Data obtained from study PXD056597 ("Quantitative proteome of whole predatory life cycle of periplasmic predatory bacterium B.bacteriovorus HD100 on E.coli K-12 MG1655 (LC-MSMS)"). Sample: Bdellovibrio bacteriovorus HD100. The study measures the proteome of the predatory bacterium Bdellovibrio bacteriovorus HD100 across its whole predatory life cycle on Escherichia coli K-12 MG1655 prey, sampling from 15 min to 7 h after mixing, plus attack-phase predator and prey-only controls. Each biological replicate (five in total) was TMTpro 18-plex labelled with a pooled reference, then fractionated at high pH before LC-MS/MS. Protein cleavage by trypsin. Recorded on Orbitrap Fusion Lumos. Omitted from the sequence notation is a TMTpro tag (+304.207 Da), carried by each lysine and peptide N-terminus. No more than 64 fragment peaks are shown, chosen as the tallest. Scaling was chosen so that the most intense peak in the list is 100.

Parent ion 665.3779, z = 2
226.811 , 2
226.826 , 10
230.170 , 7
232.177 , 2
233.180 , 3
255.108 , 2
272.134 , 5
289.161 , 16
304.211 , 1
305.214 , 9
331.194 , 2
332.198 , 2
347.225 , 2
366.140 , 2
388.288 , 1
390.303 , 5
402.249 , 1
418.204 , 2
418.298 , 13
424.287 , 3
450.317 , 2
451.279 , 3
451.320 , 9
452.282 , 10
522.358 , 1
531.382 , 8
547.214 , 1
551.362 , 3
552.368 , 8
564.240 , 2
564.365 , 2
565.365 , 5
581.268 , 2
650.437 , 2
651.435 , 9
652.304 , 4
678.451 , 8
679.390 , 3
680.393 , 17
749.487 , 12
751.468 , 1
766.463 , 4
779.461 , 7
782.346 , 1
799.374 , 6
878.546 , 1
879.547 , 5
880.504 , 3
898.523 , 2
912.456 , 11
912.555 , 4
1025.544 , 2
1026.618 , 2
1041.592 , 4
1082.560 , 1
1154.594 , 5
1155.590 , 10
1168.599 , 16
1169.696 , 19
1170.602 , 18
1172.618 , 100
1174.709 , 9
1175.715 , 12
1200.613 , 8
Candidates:
  IIFAYENR (confidence 99%)
Precursor error: -0.1 ppm; Matched intensity: 25%; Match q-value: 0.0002; From protein: Uncharacterized protein (Bd2744, Q6MJM8); Position in protein: 78-85; Stretches of unproven order: N7-R8
Ions assigned: y_2+ 289.161; b_1+ 418.298; b_4+ 749.487; y_7+ 912.456; cleaved tag 305.214; b_2+ 531.382; b_3+ 678.451; y_6+ 799.374; a_1+ 390.303; y_2-NH3+ 272.134; b_5+ 912.555; y_5+ 652.304; b_6+ 1041.592; y_4+ 581.268; y_4-NH3+ 564.240; y_3+ 418.204; int IFA 332.198; y_6-NH3+ 782.346